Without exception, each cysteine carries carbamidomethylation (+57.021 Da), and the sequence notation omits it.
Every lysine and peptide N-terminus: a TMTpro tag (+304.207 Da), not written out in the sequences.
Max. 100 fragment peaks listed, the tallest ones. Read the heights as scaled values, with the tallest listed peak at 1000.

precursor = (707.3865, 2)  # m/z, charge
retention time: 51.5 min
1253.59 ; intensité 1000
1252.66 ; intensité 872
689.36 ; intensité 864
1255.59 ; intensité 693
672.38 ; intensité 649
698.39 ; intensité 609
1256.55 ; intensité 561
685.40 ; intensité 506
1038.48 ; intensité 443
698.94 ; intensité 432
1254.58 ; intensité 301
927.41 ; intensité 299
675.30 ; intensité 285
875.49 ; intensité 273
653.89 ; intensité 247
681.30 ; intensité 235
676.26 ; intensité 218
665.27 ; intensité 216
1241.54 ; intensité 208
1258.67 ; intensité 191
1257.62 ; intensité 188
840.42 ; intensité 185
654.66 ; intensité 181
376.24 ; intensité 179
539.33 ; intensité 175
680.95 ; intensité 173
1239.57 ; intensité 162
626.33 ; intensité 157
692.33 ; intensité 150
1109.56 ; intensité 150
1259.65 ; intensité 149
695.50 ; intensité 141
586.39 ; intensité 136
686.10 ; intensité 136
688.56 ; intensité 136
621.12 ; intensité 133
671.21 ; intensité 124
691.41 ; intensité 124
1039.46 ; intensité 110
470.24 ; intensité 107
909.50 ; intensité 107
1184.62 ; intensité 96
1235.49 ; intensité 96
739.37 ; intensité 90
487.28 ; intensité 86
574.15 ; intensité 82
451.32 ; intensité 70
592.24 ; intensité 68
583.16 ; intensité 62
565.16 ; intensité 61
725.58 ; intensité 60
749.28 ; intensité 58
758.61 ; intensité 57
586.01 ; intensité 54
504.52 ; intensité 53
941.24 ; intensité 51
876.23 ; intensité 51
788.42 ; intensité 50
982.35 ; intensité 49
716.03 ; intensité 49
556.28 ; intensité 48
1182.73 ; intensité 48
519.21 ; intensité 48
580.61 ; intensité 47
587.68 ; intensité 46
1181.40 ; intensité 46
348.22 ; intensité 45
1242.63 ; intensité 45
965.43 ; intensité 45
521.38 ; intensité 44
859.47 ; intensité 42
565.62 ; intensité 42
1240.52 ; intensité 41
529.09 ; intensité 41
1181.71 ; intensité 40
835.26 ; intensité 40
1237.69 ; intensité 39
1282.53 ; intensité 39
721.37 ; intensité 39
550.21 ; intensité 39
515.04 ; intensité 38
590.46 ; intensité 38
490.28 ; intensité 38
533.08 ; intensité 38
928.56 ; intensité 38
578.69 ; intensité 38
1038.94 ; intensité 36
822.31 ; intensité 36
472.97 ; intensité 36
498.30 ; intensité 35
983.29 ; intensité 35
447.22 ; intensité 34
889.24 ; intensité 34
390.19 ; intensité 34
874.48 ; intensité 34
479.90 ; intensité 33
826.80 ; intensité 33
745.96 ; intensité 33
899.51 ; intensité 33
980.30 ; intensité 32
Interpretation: AYSITSPTNR
Estimated probability: 0.99
PTMs: only the fixed ones
Formula: C55[13C]7H101N15[15N]2O20
Share of listed intensity explained: 24%
Source protein: Flavodoxin reductases (Ferredoxin-NADPH reductases) family 1 (KY5_7592c, A0A291QLB5)
Species: Streptomyces formicae
Measured neutral mass: 1412.758 Da
Stretches of unproven order: T8-N9
Marked peaks: y3 (390.19), y4 (487.28), y5 (574.15), y6 (675.30), y7 (788.42), y8 (875.49), y9 (1038.48), b1 (376.24), b2 (539.33), b3 (626.33), b4 (739.37), b5 (840.42), b6 (927.41), b9 (1239.57), y4-NH3 (470.24), y5-H2O (556.28), b4-H2O (721.37), b6-H2O (909.50), a1 (348.22), a6 (899.51), prec-H2O²⁺ (698.39), b6 M+1 (928.56), b9 M+1 (1240.52)

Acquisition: Sample source (organism): Streptomyces formicae. Recorded for this sample: material: whole-cell biomass; medium: SFM agar; time: 5 days growth. Proteins were proteolysed with trypsin. The spectra come from Orbitrap Eclipse, and fragmentation was by CID. Fragment tolerance: 0.5 m/z.